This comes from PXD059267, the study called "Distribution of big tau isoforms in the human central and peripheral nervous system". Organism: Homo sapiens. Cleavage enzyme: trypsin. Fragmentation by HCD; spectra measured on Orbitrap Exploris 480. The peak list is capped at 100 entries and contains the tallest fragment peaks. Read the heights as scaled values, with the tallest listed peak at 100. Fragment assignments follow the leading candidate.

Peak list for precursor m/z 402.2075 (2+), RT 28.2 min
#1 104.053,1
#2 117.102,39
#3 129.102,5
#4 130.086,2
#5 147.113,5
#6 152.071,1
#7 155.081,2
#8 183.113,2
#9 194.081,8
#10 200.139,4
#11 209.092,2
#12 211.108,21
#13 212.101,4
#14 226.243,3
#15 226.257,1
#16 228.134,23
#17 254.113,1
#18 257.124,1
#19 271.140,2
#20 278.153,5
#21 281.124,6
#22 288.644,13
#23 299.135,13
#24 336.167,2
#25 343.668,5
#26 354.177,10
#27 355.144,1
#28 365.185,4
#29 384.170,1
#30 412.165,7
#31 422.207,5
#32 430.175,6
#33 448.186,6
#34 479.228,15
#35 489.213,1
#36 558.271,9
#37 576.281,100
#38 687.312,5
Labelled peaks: y1 +K (147.113) | y2 +M (278.153) | y3 +S (365.185) | y4 +G (422.207) | y5 +G (479.228) | y6 +P (576.281) | y6^2 (288.644) | b2 +VQ (228.134) | y1-H2O (129.102) | y1-NH3 (130.086) | y6-H2O (558.271) | y7-NH3 (687.312) | y7-H2O^2 (343.668) | b2-NH3 (211.108) | a2 (200.139) | PG internal (155.081) | PGG internal (212.101) | PGGS internal (299.135) | PGGSM internal (430.175) | Imm-M (104.053)
Interpretation: VQPGGSMK
P(correct): 99%
Could also be: none
Monoisotopic mass: 802.4007 Da
Precursor mass error: -0.3 ppm
Explained intensity: 72%
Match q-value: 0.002
Observed mass: 802.400 Da
Residues the ladder does not order: V1-Q2